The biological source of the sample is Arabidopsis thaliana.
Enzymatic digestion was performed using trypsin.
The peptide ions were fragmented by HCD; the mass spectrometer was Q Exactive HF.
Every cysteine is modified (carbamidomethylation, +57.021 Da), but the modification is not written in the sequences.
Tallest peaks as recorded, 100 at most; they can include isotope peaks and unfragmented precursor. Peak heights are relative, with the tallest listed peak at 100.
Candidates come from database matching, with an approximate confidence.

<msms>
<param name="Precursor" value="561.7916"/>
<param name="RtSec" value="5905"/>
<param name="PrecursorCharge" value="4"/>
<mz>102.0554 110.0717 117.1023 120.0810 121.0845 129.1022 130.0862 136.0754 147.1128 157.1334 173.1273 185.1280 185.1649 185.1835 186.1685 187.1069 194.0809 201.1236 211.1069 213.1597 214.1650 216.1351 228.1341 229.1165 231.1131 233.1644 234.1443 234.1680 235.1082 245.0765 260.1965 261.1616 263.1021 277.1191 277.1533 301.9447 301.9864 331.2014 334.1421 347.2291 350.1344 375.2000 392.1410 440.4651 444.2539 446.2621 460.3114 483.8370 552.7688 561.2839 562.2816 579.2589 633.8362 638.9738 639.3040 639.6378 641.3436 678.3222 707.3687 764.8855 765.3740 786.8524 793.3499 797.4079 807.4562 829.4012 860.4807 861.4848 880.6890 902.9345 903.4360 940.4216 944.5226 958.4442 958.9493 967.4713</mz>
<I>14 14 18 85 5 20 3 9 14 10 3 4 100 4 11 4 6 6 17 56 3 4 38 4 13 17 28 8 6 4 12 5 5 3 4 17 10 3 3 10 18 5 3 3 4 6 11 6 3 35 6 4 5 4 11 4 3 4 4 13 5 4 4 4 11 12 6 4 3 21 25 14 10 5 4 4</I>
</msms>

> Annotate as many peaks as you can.
- y1 +K, 147.1128
- y2 +S, 234.1443
- y3 +L, 347.2291
- y4 +L, 460.3114
- y7 +AFE, 807.4562
- y8 +H, 944.5226
- y11 2+ +ANH, 633.8362
- y12 2+ +F, 707.3687
- y13 2+ +D, 764.8855
- y14 2+ +E, 829.4012
- y15 2+ +F, 902.9345
- b2 +VL, 213.1597
- y1-H2O, 129.1022
- y1-NH3, 130.0862
- y2-H2O, 216.1351
- y16-NH3 2+, 958.4442
- a2, 185.1649
- int. LS-CO, 173.1273
- int. LS, 201.1236
- int. VQ, 228.1341
- int. DF-CO, 235.1082
- int. ED, 245.0765
- int. DF, 263.1021
- int. FE, 277.1191
- int. DFA, 334.1421
- int. VQF, 375.2000
- immonium E, 102.0554
- immonium H, 110.0717
- immonium F, 120.0810
- immonium F isotope, 121.0845
- a2 isotope, 186.1685
- b2 isotope, 214.1650
- y15 2+ isotope, 903.4360
- y16-NH3 2+ isotope, 958.9493

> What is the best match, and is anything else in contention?
* VLVQFEDFANHHAFELLSK (confidence 0.99)

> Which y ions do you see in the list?
y1, y2, y3, y4, y7, y8, y11, y12, y13, y14 and y15.

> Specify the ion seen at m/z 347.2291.
That's y3 at m/z 347.2291, in other words the last 3 residues (LSK), charge 1+.

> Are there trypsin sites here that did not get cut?
None present.